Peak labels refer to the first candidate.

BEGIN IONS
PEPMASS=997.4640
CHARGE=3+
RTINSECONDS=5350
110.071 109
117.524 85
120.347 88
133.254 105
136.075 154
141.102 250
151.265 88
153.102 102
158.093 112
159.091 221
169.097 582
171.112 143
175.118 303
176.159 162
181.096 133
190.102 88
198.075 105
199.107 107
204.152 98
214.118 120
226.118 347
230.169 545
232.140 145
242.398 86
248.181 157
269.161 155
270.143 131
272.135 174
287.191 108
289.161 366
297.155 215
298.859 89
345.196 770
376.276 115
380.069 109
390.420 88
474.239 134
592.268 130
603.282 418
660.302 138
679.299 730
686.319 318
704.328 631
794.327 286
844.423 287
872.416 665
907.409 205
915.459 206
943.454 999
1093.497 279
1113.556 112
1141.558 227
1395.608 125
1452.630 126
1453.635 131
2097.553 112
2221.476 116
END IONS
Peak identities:
141.10 int PA-28
158.09 y1-17
159.09 W immonium
169.10 int PA
171.11 int TP-28
175.12 y1
181.10 int TP-18
199.11 int TP
226.12 int PAG
230.17 tag ion
270.14 int TPA
272.14 y2-17
289.16 y2
297.16 int PAGA
345.20 b1
474.24 b2
592.27 y5
603.28 b3
679.30 y6
686.32 b4-18
704.33 b4
794.33 y7
844.42 a6
872.42 b6
907.41 y8
915.46 a7
943.45 b7
1093.50 y9
1113.56 a9
1141.56 b9
1395.61 y13
1452.63 y14
1453.64 y14 iso1
Interpretation: (tmt)-N(deam)EETPAAPTPAGATGGSSAWLDSSSENR 99%
Modified residues: a TMT 6/10/11-plex tag on the N-terminus and deamidation on N1
Monoisotopic mass: 2989.3740 Da
Explained intensity: 79%
Bond coverage: 16 of 27
Source protein: Mitochondrial antiviral-signaling protein (MAVS, Q7Z434)
Position in protein: 385-412
Organism: Homo sapiens
Measured neutral mass: 2989.370 Da

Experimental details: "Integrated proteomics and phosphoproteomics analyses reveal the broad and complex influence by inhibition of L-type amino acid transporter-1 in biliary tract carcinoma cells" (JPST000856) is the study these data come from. organism=Homo sapiens. Cells treated with JPH203 for 1 day; proteins digested, TMT-labelled, phosphopeptides enriched by immobilized metal affinity chromatography (IMAC) or whole proteome analysed; fractionated; LC-MS/MS on Q Exactive with MS2-based TMT quantitation. Sample details: strain: KKU-100; material: biliary tract cancer cells; extract: whole proteome. Proteins were subjected to digestion with trypsin. Measurements were performed with Q Exactive as the instrument.